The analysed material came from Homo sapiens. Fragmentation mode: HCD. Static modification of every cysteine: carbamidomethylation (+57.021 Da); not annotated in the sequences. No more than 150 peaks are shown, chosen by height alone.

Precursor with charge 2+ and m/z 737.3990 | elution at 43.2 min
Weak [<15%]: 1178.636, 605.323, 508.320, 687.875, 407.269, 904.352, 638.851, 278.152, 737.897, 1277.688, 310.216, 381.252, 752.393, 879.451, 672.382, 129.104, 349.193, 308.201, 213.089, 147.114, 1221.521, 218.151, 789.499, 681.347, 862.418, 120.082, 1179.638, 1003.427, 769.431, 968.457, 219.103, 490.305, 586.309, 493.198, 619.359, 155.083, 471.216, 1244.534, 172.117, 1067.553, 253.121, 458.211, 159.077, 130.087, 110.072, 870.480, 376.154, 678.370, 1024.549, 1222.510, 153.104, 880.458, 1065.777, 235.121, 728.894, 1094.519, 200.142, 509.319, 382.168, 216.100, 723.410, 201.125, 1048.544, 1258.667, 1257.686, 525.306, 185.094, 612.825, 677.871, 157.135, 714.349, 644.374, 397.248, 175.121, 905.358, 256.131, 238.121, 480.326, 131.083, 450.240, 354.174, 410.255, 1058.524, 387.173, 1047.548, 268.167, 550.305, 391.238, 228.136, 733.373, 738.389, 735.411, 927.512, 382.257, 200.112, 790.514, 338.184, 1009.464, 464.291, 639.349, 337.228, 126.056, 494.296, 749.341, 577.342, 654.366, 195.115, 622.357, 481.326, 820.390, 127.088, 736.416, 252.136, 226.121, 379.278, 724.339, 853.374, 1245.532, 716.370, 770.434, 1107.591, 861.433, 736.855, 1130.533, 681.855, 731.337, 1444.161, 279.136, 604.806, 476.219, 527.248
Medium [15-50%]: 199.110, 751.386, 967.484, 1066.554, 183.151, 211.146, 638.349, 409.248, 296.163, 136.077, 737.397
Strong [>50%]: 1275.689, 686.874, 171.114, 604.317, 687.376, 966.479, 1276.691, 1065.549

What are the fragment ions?
147.114,y1
218.151,y2
349.193,y3
450.240,y4
604.317,y6
751.386,y7
879.451,y8
966.479,y9
1065.549,y10
1178.636,y11
1275.689,y12
638.349,y12++
686.874,y13++
199.110,b2
296.163,b3
409.248,b4
508.320,b5
723.410,b7
870.480,b8
1024.549,b10
129.104,y1-H2O
130.087,y1-NH3
200.142,y2-H2O
201.125,y2-NH3
586.309,y6-H2O
733.373,y7-H2O
861.433,y8-H2O
862.418,y8-NH3
1047.548,y10-H2O
1257.686,y12-H2O
1258.667,y12-NH3
677.871,y13-H2O++
278.152,b3-H2O
391.238,b4-H2O
490.305,b5-H2O
577.342,b6-H2O
1107.591,b11-H2O
171.114,a2
268.167,a3
381.252,a4
480.326,a5
737.397,precursor++
127.088,internal PG-CO
131.083,internal GT-CO
155.083,internal PG
159.077,internal GT
183.151,internal PI-CO
195.115,internal PP
211.146,internal PI
216.100,internal SQ
238.121,internal PGT-H2O
256.131,internal PGT
308.201,internal PPI
310.216,internal PIV
387.173,internal PGTM
397.248,internal PIVS
407.269,internal PPIV
458.211,internal PGTMA
525.306,internal PIVSQ
622.357,internal PPIVSQ
672.382,internal PIVSQF
120.082,immonium F
172.117,a2 isotope
200.112,b2 isotope
382.257,a4 isotope
410.255,b4 isotope
509.319,b5 isotope
605.323,y6 isotope
638.851,y12++ isotope
639.349,y12++ 2nd isotope
687.376,y13++ isotope
687.875,y13++ 2nd isotope
737.897,precursor++ isotope
752.393,y7 isotope
880.458,y8 isotope
967.484,y9 isotope
1048.544,y10-H2O isotope
1066.554,y10 isotope
1067.553,y10 2nd isotope
1179.638,y11 isotope
1276.691,y12 isotope
1277.688,y12 2nd isotope

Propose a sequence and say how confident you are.
TPPIVSQFPGTMAK
Match confidence: high, 99%
Could also be: none in contention

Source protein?
Stromal interaction molecule 2 (STIM2, Q9P246), residues 488 to 501.

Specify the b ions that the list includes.
b2, b3, b4, b5, b7, b8 and b10.